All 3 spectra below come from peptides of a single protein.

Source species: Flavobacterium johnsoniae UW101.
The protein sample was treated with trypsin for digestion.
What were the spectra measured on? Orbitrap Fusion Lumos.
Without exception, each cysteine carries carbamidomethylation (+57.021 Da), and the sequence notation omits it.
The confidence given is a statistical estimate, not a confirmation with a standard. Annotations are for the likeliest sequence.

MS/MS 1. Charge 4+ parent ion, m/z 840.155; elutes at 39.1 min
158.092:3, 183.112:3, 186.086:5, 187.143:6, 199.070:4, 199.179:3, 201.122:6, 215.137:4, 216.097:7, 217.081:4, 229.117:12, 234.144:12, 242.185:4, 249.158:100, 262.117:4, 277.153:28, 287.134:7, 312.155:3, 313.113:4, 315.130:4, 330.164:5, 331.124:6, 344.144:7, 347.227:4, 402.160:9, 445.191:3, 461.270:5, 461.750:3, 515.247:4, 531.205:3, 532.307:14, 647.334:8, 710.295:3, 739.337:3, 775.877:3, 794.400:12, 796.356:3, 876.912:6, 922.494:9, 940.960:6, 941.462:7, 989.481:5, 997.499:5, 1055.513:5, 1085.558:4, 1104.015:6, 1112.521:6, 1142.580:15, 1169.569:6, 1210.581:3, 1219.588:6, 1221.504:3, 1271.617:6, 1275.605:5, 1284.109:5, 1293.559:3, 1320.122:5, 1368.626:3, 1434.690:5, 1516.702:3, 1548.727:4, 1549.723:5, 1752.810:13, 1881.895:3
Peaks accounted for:
ion	m/z
y2	234.144
y3	347.227
y4	461.270
y5	532.307
y6	647.334
y7	794.400
y8	922.494
y8^2+	461.750
y9	1085.558
y10	1142.580
y11	1271.617
y12	1434.690
y13	1548.727
y15	1752.810
y15^2+	876.912
y16^2+	940.960
y17^2+	997.499
y19^2+	1112.521
y21^2+	1219.588
y22^2+	1284.109
b2	277.153
y19-NH3^2+	1104.015
y21-H2O^2+	1210.581
y22-NH3^2+	1275.605
a2	249.158
internal NA-CO	158.092
internal LS-H2O	183.112
internal NA	186.086
internal TI-CO	187.143
internal DT-H2O	199.070
internal LS	201.122
internal TI	215.137
internal TN	216.097
internal DT	217.081
internal ID	229.117
internal LK	242.185
internal FN	262.117
internal TNA	287.134
internal IDT-H2O	312.155
internal DTN-H2O	313.113
internal NAE	315.130
internal IDT	330.164
internal DTN	331.124
internal IDD	344.144
internal DTNA	402.160
internal TIDD	445.191
y16^2+ 13C	941.462
y13 13C	1549.723
Best candidate: YIIDTNAETIDDLKGFNYEGYKFDANLSK
Conf.: confident, 99%

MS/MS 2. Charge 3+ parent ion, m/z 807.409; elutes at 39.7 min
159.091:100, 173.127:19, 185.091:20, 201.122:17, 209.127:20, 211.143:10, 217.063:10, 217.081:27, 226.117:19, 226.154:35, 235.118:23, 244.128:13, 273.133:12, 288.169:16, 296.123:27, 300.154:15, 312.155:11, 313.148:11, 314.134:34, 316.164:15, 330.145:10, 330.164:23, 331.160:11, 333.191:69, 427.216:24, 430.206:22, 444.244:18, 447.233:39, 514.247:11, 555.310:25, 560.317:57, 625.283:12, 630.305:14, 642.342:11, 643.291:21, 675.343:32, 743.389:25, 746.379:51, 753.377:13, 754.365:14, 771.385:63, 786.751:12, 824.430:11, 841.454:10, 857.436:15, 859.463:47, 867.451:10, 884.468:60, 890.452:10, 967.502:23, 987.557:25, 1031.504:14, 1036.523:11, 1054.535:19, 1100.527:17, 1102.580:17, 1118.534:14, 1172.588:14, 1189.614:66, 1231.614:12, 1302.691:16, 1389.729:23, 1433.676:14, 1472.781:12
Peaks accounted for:
ion	m/z
y2	333.191
y3	447.233
y4	560.317
y5	675.343
y6	746.379
y7	859.463
y8	987.557
y9	1102.580
y10	1189.614
y11	1302.691
y12	1389.729
y18^2+	1054.535
b2	226.154
b5	555.310
b6	642.342
b7	771.385
b8	884.468
b9	1031.504
b10	1118.534
b11	1231.614
b13	1433.676
y2-NH3	316.164
y3-NH3	430.206
y7-H2O	841.454
y10-NH3	1172.588
b2-NH3	209.127
b7-H2O	753.377
b7-NH3	754.365
b9-CH4SO	967.502
b10-H2O	1100.527
a7	743.389
internal LS-CO	173.127
internal PS	185.091
internal LS	201.122
internal SE	217.081
internal DK	244.128
internal PSE-H2O	296.123
internal LAD	300.154
internal SEL-H2O	312.155
internal SDK-H2O	313.148
internal PSE	314.134
internal SEL	330.164
internal SDK	331.160
internal PSEL	427.216
internal ISDK	444.244
internal PSELS	514.247
internal PSELSE	643.291
W immonium	159.091
Best candidate: KPSELSELM[Oxidation]SISDKLADLNWK
Conf.: confident, 99%

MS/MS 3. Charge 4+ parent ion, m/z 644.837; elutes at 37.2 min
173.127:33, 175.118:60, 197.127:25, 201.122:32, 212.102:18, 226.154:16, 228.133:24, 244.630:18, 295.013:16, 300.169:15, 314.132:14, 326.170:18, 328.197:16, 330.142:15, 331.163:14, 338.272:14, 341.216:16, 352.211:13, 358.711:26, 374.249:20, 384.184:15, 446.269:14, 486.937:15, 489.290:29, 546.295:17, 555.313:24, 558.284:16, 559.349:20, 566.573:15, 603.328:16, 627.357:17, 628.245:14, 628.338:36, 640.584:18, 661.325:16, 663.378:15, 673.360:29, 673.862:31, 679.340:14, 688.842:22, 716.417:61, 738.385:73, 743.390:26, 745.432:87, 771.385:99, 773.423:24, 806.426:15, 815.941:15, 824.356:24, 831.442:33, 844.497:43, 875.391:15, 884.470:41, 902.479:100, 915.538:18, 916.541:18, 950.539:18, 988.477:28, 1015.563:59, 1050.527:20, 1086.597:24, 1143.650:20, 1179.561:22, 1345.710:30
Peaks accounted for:
ion	m/z
y1	175.118
y3	489.290
y4	603.328
y5	716.417
y5^2+	358.711
y6	831.442
y7	902.479
y8	1015.563
y9	1143.650
y11	1345.710
y11^2+	673.360
y12^3+	486.937
y13^2+	773.423
b2	226.154
b5	555.313
b7	771.385
b8	884.470
a7	743.390
precursor-NH3^4+	640.584
internal LS-CO	173.127
internal LS	201.122
internal LN	228.133
internal PSE	314.132
y11^2+ 13C	673.862
Best candidate: KPSELSELM[Oxidation]SISDKLADLNWKR
Conf.: confident, 99%

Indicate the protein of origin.
UPF0246 protein Fjoh_4905 (Fjoh_4905, A5FA67).

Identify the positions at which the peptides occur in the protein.
KPSELSELMSISDKLADLNWK (42-62), KPSELSELMSISDKLADLNWKR (42-63), YIIDTNAETIDDLKGFNYEGYKFDANLSK (216-244).

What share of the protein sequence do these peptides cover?
They cover 20% of the protein, 51 of its 252 residues.